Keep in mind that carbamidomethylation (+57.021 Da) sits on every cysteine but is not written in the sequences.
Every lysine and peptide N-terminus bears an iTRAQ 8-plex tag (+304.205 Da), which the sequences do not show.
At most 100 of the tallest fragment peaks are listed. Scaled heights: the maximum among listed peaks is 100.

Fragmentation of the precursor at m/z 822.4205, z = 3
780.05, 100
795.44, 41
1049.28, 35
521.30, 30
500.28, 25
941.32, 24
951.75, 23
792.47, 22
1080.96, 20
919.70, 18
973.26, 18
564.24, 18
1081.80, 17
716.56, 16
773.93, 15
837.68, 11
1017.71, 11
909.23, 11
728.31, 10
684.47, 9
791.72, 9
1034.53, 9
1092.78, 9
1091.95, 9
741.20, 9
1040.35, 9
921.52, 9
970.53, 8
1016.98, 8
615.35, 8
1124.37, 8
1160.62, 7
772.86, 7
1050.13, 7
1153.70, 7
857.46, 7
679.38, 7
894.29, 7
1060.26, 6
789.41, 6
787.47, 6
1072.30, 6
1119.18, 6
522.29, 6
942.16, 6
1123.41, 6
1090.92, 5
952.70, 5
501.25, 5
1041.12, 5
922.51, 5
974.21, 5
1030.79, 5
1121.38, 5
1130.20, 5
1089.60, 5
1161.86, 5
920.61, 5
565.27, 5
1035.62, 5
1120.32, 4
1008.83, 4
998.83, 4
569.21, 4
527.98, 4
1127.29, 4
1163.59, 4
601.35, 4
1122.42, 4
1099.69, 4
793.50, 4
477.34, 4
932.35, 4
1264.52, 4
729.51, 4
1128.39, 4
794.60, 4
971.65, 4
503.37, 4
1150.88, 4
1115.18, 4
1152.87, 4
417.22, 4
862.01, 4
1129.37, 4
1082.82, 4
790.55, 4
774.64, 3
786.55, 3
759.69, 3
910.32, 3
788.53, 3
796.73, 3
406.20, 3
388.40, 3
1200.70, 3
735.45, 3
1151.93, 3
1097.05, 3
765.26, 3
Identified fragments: y3 (417.22); y4 (564.24); y5 (679.38); y6 (792.47); y7 (921.52); y8 (1034.53); y9 (1163.59); y10 (1264.52); y13++ (973.26); b1 (406.20); b2 (521.30); b7++ (716.56); b9++ (837.68); b11++ (951.75); b2 13C (522.29); y4 13C (565.27); y6 13C (793.50); y7 13C (922.51); y8 13C (1035.62)
Peptide: TDKTM[Oxidation]TELEIDM[Oxidation]NQR
Est. probability: 0.99
Mods: oxidation on M5 and oxidation on M12
Chemical formula: C87[13C]14H173N27[15N]2O37S2
Mass error: -0.1 ppm
Share of listed intensity explained: 23%
Backbone bonds with an ion: 10 of 14
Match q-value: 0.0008
Protein match: Ubiquitin carboxyl-terminal hydrolase (Usp5, A6ILL7)
Position in protein: 289-303
Observed mass: 2464.240 Da
Residues the ladder does not order: K3-M5, N13-R15

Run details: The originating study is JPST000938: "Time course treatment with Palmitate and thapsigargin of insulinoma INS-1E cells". Sample from Rattus rattus. Recorded for this sample: material: INS-1E insulinoma cells; strain: INS-1E. Proteolysis was carried out with trypsin. The peptide ions were fragmented by CID; the mass spectrometer was LTQ Orbitrap Velos. Fragments were measured at unit resolution, so match them within 0.5 m/z.